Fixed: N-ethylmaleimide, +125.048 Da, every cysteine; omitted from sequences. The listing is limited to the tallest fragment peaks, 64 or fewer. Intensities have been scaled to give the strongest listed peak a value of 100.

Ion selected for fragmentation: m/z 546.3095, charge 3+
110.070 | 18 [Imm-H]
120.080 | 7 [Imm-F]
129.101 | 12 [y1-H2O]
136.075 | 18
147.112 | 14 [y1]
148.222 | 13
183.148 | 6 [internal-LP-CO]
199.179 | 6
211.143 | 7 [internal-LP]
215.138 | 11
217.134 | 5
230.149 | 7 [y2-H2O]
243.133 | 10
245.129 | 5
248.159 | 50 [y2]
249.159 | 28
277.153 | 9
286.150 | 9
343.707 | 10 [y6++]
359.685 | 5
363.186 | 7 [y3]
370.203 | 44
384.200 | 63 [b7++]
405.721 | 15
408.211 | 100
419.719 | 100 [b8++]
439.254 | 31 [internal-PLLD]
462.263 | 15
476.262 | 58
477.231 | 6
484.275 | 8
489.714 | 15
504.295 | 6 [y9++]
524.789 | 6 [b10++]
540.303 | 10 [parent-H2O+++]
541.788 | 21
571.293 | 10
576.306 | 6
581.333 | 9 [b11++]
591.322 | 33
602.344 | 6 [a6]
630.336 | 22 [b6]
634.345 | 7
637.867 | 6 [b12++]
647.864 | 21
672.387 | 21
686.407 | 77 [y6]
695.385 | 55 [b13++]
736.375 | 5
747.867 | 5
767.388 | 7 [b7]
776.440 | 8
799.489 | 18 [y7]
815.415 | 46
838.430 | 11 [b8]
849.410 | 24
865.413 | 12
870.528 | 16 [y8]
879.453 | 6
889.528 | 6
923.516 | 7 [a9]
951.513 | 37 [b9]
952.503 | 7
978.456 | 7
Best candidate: ATRPGFHALPLLDTK (0.99)
Modified residues: none
Chemical formula: C75H121N21O20
Bond coverage: 9 of 14
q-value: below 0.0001
Precursor neutral mass: 1635.907 Da
Cleavage: one end was not made by the enzyme
Stretches of unproven order: A1-F6

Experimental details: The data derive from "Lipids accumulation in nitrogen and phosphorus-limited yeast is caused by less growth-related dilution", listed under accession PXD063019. Species listed for the study: Yarrowia lipolytica and Rhodotorula toruloides. Recorded for this sample: strain: IFO0880; material: cells; method: label-free data-dependent acquisition, Orbitrap Fusion Lumos. The protease here was trypsin. Precursors were fragmented using HCD.